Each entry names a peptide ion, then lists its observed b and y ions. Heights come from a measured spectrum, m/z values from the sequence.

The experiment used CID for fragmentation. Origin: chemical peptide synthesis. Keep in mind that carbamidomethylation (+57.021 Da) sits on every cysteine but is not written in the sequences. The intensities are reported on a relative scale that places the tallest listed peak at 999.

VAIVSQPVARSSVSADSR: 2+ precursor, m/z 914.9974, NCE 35
262.151 90 y2
284.197 10 b3
535.247 20 y5
598.356 20 b6
616.323 30 y12^2
680.352 10 y13^2
721.348 30 y7
723.868 20 y14^2
773.403 20 y15^2
808.380 60 y8
829.945 20 y16^2
1021.615 30 b10
1108.647 20 b11
1195.679 20 b12
1231.639 20 y12
1294.748 30 b13
1452.817 20 b15
1567.844 999 b16
1654.876 30 b17

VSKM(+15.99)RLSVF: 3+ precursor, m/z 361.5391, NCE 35
166.086 200 y1
352.187 10 y3
366.215 20 b6^2
409.731 30 b7^2
448.755 10 y7^2
459.266 999 b8^2
492.271 90 y8^2
731.423 10 b6

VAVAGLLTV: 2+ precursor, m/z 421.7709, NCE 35
171.113 20 b2
219.134 70 y2
270.181 30 b3
332.218 599 y3
341.218 50 b4
398.240 60 b5
445.302 20 y4
502.324 40 y5
511.324 999 b6
573.361 130 y6
624.408 110 b7
672.429 10 y7
725.456 130 b8

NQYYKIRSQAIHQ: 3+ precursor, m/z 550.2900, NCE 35
234.632 60 y4^2
243.109 90 b2
284.135 60 y2
397.219 10 y3
406.172 80 b3
420.228 70 y7^2
468.257 70 y4
476.770 150 y8^2
483.761 50 b7^2
527.277 40 b8^2
540.817 80 y9^2
569.235 20 b4
622.349 180 y10^2
626.825 20 b10^2
683.347 100 y6
697.330 20 b5
703.881 999 y11^2
751.897 989 b12^2
767.910 20 y12^2
810.414 10 b6
952.532 30 y8

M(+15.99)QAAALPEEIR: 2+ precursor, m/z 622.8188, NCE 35
276.101 180 b2
288.203 50 y2
347.138 240 b3
417.246 20 y3
418.175 180 b4
489.213 150 b5
602.297 440 b6
643.341 999 y5
756.425 370 y6
827.462 440 y7
828.392 150 b8
898.499 450 y8
957.435 30 b9
969.536 370 y9
1070.519 30 b10